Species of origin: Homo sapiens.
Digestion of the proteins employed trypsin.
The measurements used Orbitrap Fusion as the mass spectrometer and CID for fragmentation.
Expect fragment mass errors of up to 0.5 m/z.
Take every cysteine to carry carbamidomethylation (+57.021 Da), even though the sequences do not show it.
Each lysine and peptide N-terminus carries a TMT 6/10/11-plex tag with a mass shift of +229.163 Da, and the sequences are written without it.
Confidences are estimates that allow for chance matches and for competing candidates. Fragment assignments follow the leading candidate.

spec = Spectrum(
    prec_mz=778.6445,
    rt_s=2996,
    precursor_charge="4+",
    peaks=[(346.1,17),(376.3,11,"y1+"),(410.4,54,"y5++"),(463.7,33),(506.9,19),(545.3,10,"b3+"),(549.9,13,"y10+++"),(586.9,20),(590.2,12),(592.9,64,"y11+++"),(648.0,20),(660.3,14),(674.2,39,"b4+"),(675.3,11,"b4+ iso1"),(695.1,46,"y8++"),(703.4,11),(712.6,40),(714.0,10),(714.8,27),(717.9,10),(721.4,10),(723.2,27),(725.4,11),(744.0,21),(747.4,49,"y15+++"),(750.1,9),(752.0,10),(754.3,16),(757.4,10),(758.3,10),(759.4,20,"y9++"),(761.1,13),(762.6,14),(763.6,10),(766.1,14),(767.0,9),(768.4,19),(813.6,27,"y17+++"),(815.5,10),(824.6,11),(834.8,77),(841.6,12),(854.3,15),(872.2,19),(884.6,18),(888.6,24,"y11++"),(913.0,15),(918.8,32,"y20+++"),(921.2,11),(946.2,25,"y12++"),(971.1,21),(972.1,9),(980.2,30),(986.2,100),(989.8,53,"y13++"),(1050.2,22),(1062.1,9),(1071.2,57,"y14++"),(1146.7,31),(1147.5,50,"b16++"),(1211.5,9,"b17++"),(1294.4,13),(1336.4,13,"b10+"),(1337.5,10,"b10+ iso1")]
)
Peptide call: EGEEPTVYSDEEEPKDESARK (confidence 99%)
Chemical formula: C124[13C]12H214N29[15N]3O50
Theoretical neutral mass: 3110.5500 Da
Share of listed intensity explained: 42%
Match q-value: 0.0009
From protein: Membrane-associated progesterone receptor component 1 (PGRMC1, O00264)
Organism: Homo sapiens